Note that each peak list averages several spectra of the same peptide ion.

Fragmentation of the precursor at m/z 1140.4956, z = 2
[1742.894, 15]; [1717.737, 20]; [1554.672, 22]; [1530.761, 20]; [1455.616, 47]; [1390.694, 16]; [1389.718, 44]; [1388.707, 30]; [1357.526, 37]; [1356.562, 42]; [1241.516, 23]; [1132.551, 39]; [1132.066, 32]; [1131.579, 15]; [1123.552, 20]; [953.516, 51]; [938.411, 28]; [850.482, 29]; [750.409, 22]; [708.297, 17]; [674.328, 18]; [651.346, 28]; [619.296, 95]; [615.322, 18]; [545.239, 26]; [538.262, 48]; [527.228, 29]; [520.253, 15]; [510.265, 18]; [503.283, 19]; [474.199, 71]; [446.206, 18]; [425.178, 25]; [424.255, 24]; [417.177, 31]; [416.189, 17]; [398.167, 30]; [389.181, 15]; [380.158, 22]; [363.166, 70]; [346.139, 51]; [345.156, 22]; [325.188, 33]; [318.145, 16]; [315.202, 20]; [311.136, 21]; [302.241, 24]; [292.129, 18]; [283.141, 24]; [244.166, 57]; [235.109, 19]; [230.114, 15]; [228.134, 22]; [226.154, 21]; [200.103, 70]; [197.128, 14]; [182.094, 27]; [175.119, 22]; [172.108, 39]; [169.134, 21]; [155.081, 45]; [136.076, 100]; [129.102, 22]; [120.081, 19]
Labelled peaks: 175.119 is y1, 619.296 is y5, 938.411 is y8, 1241.516 is y11, 1356.562 is y12, 1455.616 is y13, 1554.672 is y14, 1717.737 is y15, 311.136 is b4-H2O, 398.167 is b5-H2O, 545.239 is b6-H2O, 708.297 is b7-H2O, 230.114 is a3, 200.103 is internal GAA, 120.081 is imm F, 136.076 is imm Y
Hits:
* EGAASFYVVDTSDFGN[Deamidated]SGNWR, probable, 90%
Modified residues: deamidation on N16
Chemical formula: C100H138N26O36
Monoisotopic mass: 2278.9767 Da
Matched intensity: 31%
Source protein: Protein YdgH (ydgH, P76177)
Species: Escherichia coli
Order not fixed by the main ion series: E1-F6, T11-D13, F14-N16, S17-W20

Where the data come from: The sample was taken from Escherichia coli. Fragmentation mode: HCD.